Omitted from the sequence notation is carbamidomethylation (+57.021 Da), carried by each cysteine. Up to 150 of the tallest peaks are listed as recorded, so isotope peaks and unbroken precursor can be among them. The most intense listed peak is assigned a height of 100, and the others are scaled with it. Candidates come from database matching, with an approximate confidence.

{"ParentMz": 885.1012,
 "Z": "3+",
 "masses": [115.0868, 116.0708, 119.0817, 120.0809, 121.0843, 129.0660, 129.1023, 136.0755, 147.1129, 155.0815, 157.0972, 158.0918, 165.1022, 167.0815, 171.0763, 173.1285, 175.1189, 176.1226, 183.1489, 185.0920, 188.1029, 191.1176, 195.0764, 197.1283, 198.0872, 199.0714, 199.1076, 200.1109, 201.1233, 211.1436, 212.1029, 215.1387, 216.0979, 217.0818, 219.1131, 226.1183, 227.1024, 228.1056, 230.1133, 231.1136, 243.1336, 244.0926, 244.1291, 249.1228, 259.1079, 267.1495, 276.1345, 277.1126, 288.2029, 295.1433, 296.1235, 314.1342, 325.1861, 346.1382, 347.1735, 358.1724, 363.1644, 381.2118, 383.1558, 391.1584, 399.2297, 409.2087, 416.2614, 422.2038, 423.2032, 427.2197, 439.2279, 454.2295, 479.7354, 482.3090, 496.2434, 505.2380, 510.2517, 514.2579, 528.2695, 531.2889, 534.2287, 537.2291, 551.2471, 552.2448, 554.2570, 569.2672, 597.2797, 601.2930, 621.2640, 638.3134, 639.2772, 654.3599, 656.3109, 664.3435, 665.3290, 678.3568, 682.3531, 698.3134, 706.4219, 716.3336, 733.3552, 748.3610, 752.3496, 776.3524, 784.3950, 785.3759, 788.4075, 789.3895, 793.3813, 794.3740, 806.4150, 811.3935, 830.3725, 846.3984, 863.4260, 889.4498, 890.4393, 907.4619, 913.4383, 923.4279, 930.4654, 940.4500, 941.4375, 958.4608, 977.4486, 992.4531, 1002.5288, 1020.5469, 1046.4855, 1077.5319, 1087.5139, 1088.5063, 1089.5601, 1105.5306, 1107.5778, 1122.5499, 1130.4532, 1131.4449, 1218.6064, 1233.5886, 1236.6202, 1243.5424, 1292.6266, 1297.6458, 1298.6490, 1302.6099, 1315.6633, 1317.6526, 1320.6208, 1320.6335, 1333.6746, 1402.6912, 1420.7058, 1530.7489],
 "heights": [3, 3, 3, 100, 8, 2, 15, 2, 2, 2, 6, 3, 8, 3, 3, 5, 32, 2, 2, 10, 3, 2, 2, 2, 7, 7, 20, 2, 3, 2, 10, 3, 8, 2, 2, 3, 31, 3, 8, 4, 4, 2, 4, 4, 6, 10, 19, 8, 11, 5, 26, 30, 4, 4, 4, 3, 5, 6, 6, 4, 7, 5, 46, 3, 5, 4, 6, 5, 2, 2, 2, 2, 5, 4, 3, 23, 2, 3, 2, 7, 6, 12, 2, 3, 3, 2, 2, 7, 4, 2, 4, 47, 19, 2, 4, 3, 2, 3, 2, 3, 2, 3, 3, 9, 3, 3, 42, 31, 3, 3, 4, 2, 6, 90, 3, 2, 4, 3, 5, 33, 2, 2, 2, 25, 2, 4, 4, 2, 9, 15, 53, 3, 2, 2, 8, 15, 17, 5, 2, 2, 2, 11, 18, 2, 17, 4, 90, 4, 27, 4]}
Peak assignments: y1 +R (175.1189) | y2 +I (288.2029) | y3 +Q (416.2614) | y4 +D (531.2889) | y5 +F (678.3568) | y6 +Q (806.4150) | y7 +T (907.4619) | y8 +L (1020.5469) | y9 +S (1107.5778) | y10 +E (1236.6202) | y11 +P (1333.6746) | y12 +S (1420.7058) | b2 +KD (244.1291) | b4 +GG (358.1724) | b6 +PN (569.2672) | b7 +I (682.3531) | b8 +E (811.3935) | b9 +F (958.4608) | b9²⁺ (479.7354) | b10 +F (1105.5306) | b11 +Q (1233.5886) | b12 +S (1320.6208) | y1-NH3 (158.0918) | y4-NH3 (514.2579) | y6-H2O (788.4075) | y6-NH3 (789.3895) | y7-H2O (889.4498) | y7-NH3 (890.4393) | y8-H2O (1002.5288) | y9-H2O (1089.5601) | y10-H2O (1218.6064) | y11-H2O (1315.6633) | y12-H2O (1402.6912) | y13-H2O (1530.7489) | y15-NH3²⁺ (913.4383) | b2-H2O (226.1183) | b2-NH3 (227.1024) | b4-NH3²⁺ (171.0763) | b5-H2O²⁺ (219.1131) | b6-NH3 (552.2448) | b6-H2O²⁺ (276.1345) | b7-H2O (664.3435) | b7-NH3 (665.3290) | b8-H2O (793.3813) | b8-NH3 (794.3740) | b9-H2O (940.4500) | b9-NH3 (941.4375) | b10-H2O (1087.5139) | b12-H2O (1302.6099) | a7 (654.3599) | a9 (930.4654) | a10 (1077.5319) | a12 (1292.6266) | internal-GP (155.0815) | internal-SP-CO (157.0972) | internal-SP-H2O (167.0815) | internal-SL-CO (173.1285) | internal-SP (185.0920) | internal-QS-CO (188.1029) | internal-LT-H2O (197.1283) | internal-QS-H2O (198.0872) | internal-ES-H2O (199.0714) | internal-SL (201.1233) | internal-PN (212.1029) | internal-LT (215.1387) | internal-QS (216.0979) | internal-ES (217.0818) | internal-TQ (230.1133) | internal-IE (243.1336) | internal-DQ (244.0926) | internal-FF-CO (267.1495) | internal-FF (295.1433) | internal-SPE-H2O (296.1235) | internal-SPE (314.1342) | internal-PNI (325.1861) | internal-FQS (363.1644) | internal-QFD (391.1584) | internal-FFQ (423.2032) | internal-PESL (427.2197) | internal-PNIE (454.2295) | internal-PESLT (528.2695) | internal-PNIEFF (748.3610) | imm F (120.0809) | imm F 13C (121.0843) | y1 13C (176.1226) | b2-NH3 13C (228.1056)
First choice: KDGGPNIEFFQSPESLTQFDQIR
Probability correct: 99%
Formula: C118H177N31O39
Calculated monoisotopic mass: 2652.2820 Da
Mass error: -0.1 ppm
Backbone bonds with an ion: 19 of 22
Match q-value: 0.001
Neutral mass: 2652.282 Da

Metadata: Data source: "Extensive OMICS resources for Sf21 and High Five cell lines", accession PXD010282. Species in the dataset: Spodoptera frugiperda and Trichoplusia ni. Recorded for this sample: strain: Sf21; material: cells; extract: tryptic peptides, high pH reversed-phase prefractionated; method: MaxQuant Andromeda peak list, HCD FTMS. Enzyme: trypsin. The software merged each recognised isotope cluster into one peak at charge 1.